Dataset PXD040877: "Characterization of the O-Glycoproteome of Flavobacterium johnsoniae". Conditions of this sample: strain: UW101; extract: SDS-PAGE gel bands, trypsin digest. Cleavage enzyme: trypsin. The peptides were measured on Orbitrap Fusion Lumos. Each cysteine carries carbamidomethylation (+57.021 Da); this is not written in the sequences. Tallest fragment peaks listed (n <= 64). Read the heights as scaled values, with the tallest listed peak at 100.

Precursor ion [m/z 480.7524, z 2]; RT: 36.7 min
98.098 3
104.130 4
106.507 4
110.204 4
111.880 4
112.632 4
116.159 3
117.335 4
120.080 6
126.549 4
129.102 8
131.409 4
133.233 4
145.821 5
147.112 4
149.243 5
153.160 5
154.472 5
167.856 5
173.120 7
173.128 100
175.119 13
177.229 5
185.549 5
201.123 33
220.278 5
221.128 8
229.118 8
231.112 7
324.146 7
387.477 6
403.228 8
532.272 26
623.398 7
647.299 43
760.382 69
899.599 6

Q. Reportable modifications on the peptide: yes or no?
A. No, none.

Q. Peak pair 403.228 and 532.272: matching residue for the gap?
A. The gap equals 129.044 and corresponds to glutamate (E), which has a residue mass of 129.043.

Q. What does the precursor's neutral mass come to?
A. Computed: 959.490 Da. Method: (m/z − 1.00728) × 2.

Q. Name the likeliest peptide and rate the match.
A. SLLDEVER (firm)

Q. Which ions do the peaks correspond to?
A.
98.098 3 ?
104.130 4 ?
106.507 4 ?
110.204 4 ?
111.880 4 ?
112.632 4 ?
116.159 3 ?
117.335 4 ?
120.080 6 ?
126.549 4 ?
129.102 8 ?
131.409 4 ?
133.233 4 ?
145.821 5 ?
147.112 4 ?
149.243 5 ?
153.160 5 ?
154.472 5 ?
167.856 5 ?
173.120 7 ?
173.128 100 a2
175.119 13 y1
177.229 5 ?
185.549 5 ?
201.123 33 b2
220.278 5 ?
221.128 8 ?
229.118 8 int LD
231.112 7 ?
324.146 7 ?
387.477 6 ?
403.228 8 y3
532.272 26 y4
623.398 7 ?
647.299 43 y5
760.382 69 y6
899.599 6 ?

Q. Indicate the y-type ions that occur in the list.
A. y1, y3, y4, y5 and y6.

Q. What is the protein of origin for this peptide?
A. Anti-FecI sigma factor, FecR (Fjoh_0161, A5FNL5), residues 238 to 245.